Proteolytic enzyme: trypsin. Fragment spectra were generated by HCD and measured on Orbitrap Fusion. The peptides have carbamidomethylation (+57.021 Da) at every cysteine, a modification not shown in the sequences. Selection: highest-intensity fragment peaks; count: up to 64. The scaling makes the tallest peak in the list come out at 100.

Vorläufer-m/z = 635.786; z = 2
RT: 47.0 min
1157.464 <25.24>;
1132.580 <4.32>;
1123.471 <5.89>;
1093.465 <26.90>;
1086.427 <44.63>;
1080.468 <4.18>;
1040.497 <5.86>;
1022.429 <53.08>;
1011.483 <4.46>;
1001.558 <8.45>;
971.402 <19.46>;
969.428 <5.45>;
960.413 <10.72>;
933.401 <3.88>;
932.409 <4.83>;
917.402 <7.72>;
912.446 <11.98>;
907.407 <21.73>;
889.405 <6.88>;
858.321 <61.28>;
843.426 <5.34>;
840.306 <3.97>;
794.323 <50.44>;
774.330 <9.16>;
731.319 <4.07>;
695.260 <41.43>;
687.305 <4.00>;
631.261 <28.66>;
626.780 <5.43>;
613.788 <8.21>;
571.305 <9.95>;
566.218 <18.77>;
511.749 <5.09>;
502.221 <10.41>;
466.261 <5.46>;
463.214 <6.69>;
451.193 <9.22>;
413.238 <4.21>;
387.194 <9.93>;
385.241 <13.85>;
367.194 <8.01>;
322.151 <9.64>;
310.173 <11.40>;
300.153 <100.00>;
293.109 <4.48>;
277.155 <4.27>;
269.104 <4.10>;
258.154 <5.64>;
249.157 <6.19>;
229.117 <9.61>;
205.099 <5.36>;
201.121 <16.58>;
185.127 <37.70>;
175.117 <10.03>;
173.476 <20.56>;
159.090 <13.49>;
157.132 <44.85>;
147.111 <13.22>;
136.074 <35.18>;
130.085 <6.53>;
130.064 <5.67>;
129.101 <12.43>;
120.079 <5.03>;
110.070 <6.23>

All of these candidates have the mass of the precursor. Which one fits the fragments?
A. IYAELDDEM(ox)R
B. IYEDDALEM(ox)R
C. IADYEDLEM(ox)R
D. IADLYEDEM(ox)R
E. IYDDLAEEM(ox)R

Pick D, IADLYEDEM(ox)R. b and y ions with a match: 7 for A, 5 for B, 9 for C, 12 for D and 5 for E.

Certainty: firm, 99%
Assigned peaks:
mz,ion
300.153,b3
858.321,y6
1022.429,y8-CH4SO
794.323,y6-CH4SO
157.132,a2
1086.427,y8
695.260,y5
185.127,b2
136.074,imm Y
631.261,y5-CH4SO
1093.465,y9-CH4SO
1157.464,y9
907.407,y7-CH4SO
971.402,y7
566.218,y4
201.121,int DL-CO
385.241,a4
502.221,y4-CH4SO
175.117,y1
387.194,y3-CH4SO
322.151,y2
229.117,int DL
451.193,y3
463.214,int ADLY
258.154,y2-CH4SO
293.109,int YE
413.238,b4
840.306,y6-H2O